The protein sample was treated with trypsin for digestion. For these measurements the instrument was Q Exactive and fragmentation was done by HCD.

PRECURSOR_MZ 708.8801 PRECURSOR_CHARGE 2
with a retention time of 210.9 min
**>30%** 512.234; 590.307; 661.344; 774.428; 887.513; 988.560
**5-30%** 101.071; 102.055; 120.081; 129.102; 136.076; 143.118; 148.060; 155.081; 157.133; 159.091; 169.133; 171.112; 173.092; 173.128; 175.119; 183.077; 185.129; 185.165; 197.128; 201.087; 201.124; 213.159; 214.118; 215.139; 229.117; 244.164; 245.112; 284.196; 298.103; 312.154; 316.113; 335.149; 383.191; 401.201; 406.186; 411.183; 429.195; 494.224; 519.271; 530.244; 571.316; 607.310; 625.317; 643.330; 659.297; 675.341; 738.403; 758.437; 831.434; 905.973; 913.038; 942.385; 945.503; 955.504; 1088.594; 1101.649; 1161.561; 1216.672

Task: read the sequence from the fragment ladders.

The precursor ion (m/z 708.8801, charge 2+) has a neutral mass of 1415.746 Da.

Reading from the C-terminal end, the y series starts at water plus a proton (19.018):
y1 175.119: +156.101 = R
y2 335.149: +160.030 = C(+57.02)
y3 406.186: +71.037 = A
y4 519.271: +113.085 = L/I
y5 590.307: +71.036 = A
y6 661.344: +71.037 = A
y7 774.428: +113.084 = L/I
y8 887.513: +113.085 = L/I
y9 988.560: +101.047 = T
y10 1101.649: +113.089 = L/I
y11 1216.672: +115.023 = D
The last y ion falls 200.08 short of MH+, which corresponds to a gap consistent with A + E

From the N-terminus, the b series, with one proton (1.007) as its origin:
b2 201.087: +200.080 = a gap consistent with A + E
b3 316.113: +115.026 = D
b4 429.195: +113.082 = L/I
b5 530.244: +101.049 = T
b6 643.330: +113.086 = L/I

Sequence with mass gaps: [200.080 Da]DLTLLAALAC[Carbamidomethyl]R. Read L as L or I.

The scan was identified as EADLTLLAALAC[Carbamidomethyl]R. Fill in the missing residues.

EA accounts for the 200.080 gap (calc. 200.080).
Whole peptide: calculated 1415.744 Da, measured 1415.746.

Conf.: 99%
Ion assignments: a1+ 102.055 | int LA-CO 157.133 | a2+ 173.092 | y1+ 175.119 | b2-H2O+ 183.077 | int LA 185.129 | int LT-H2O 197.128 | b2+ 201.087 | int DL-CO 201.124 | int LT 215.139 | int DL 229.117 | b3-H2O+ 298.103 | b3+ 316.113 | y2+ 335.149 | a4+ 401.201 | y3+ 406.186 | b4-H2O+ 411.183 | b4+ 429.195 | b5-H2O+ 512.234 | y4+ 519.271 | b5+ 530.244 | y5+ 590.307 | b6-H2O+ 625.317 | b6+ 643.330 | y6+ 661.344 | b7-H2O+ 738.403 | y7+ 774.428 | y8+ 887.513 | y9+ 988.560 | y10+ 1101.649 | y11+ 1216.672